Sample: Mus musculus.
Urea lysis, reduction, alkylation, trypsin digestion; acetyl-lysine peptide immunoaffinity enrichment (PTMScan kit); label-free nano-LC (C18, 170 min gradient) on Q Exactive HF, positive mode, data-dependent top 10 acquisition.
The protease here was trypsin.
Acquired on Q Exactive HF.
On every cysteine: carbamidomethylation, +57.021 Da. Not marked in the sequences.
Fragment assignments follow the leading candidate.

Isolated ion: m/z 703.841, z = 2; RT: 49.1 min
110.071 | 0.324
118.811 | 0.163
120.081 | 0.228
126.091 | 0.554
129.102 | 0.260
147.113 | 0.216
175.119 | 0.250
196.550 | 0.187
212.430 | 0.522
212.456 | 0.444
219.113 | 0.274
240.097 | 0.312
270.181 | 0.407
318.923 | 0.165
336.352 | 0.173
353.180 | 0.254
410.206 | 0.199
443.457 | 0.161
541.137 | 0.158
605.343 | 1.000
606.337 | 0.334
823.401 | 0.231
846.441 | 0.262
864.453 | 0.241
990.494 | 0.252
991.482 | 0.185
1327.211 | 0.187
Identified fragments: [(126.091, "immonium K(ac)-NH3"), (175.119, "y1"), (240.097, "b2"), (353.180, "b3"), (410.206, "b4"), (605.343, "y4"), (823.401, "y6"), (846.441, "y7-CH4SO"), (990.494, "y9-CH4SO")]
Peptide: (pyro)-QQIGSSAM(ox)PYK(ac)R
Match probability: 99%
Theoretical neutral mass: 1405.6660 Da
Intensity explained: 42%
Bonds covered: 6 of 11
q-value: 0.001
Measured neutral mass: 1405.667 Da